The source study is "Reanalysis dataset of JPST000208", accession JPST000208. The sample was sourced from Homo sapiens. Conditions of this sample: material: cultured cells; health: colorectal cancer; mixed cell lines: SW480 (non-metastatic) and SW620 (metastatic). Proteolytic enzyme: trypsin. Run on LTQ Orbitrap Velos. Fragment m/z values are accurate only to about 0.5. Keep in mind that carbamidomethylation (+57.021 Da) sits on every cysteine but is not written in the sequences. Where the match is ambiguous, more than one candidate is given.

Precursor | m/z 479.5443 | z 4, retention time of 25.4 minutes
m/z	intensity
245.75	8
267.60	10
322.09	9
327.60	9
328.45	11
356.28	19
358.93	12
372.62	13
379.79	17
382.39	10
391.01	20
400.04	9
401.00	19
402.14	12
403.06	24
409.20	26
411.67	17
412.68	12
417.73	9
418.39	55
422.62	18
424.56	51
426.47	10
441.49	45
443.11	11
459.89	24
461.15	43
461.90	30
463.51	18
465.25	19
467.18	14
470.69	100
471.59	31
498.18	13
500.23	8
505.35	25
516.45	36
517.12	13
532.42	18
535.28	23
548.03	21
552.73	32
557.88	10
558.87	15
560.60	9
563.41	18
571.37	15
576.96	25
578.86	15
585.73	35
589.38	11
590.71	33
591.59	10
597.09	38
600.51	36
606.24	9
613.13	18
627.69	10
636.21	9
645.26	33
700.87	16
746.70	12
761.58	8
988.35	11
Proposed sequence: KIPRPKPAPLTAEIQQK
P(correct): 95%
Mods: none
Elemental formula: C87H151N25O23
Mass error: +3.5 ppm
Cleavages seen: 4 of 16
Taxon: Homo sapiens
Observed mass: 1914.148 Da
Peak annotations: b12³⁺ (424.56) | y4 (516.45) | b11²⁺ (600.51) | y5 (645.26) | b7²⁺ or y7²⁺ (409.20) | y3 (403.06) | y4-H2O (498.18) | b3-NH3 (322.09)